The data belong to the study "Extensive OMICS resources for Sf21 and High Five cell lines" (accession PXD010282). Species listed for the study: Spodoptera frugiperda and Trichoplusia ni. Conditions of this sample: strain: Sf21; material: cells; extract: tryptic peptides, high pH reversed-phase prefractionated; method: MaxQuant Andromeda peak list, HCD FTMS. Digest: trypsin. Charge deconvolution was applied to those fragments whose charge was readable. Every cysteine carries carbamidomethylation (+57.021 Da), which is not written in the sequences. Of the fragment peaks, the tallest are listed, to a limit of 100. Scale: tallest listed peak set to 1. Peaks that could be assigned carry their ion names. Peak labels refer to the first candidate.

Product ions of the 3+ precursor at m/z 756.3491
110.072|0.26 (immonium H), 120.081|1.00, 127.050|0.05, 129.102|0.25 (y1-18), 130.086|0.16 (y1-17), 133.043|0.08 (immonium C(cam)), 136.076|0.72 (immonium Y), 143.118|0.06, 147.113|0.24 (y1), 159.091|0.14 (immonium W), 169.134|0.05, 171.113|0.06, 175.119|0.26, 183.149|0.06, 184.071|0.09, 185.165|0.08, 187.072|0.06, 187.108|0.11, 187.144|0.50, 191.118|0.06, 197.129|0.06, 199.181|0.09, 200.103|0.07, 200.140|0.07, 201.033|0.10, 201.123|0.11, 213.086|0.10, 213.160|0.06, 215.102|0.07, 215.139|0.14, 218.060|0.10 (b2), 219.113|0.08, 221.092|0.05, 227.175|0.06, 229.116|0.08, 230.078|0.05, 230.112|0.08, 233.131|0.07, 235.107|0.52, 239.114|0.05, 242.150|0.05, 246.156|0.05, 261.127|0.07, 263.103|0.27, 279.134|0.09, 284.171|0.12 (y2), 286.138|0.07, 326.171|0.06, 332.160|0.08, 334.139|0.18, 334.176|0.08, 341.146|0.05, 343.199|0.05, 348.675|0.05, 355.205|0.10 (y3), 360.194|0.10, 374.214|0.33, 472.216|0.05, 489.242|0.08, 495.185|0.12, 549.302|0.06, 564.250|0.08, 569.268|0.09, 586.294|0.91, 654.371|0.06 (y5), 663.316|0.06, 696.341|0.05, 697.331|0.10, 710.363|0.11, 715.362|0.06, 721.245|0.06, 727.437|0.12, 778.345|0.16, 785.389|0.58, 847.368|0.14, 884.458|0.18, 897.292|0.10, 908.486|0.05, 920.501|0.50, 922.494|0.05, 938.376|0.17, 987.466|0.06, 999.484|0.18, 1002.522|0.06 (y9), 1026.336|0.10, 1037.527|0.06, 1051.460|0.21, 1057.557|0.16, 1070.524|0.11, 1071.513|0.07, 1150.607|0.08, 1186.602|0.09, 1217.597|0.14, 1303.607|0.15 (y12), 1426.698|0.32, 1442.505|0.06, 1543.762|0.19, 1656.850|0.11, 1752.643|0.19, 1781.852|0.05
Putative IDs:
  GCGGWGYLLGDEGGAYWIAHK (confidence 90%)
Modifications: only the fixed ones
Molecular formula: C104H143N27O29S
Precursor mass error: -0.5 ppm
Matched intensity: 17%
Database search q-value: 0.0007
Measured neutral mass: 2266.025 Da
Residues whose order the peaks leave open: G1-C2, G3-L9, G10-E12, G13-Y16, W17-I18